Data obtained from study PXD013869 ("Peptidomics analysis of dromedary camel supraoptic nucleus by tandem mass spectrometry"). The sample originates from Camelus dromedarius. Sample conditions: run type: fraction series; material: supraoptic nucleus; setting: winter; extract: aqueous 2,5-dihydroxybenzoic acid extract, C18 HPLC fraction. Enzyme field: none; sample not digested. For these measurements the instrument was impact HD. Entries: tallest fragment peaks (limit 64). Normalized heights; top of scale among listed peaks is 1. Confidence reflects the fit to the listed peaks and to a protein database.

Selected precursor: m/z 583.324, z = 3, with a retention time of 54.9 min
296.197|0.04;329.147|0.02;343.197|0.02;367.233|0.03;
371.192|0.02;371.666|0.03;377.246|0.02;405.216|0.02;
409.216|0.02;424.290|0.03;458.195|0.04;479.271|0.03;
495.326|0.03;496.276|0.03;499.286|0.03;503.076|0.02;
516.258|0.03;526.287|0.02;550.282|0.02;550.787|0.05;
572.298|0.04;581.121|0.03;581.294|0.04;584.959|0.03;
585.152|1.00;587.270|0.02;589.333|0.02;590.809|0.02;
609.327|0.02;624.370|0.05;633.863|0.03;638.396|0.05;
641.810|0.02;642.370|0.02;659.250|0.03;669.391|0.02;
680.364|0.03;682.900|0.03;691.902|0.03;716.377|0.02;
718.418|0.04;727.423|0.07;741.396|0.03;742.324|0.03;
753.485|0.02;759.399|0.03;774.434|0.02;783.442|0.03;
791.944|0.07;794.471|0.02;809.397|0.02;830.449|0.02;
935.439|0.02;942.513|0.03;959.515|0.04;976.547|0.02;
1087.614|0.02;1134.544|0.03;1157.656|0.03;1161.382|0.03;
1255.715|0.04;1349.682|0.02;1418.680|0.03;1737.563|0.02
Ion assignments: 774.434 -> y(14)^2, 371.192 -> b(4), 499.286 -> b(5), 759.399 -> b(7), 959.515 -> b(9), 1087.614 -> b(10), 642.370 -> b(12)^2, 691.902 -> b(13)^2, 727.423 -> b(14)^2, 791.944 -> b(15)^2, 741.396 -> b(7)-H2O, 633.863 -> b(12)-NH3^2, 682.900 -> b(13)-H2O^2, 718.418 -> b(14)-H2O^2, 343.197 -> a(4)
Possible peptides:
1. EAGLKPYSLKPVVAEF | 0.99
Modifications: none | Theoretical neutral mass: 1746.9556 Da | Bond coverage: 10 of 15 | Species: Camelus dromedarius | Order not fixed by the main ion series: E1-A2, G3-L4, P6-Y7, S8-L9, P11-V12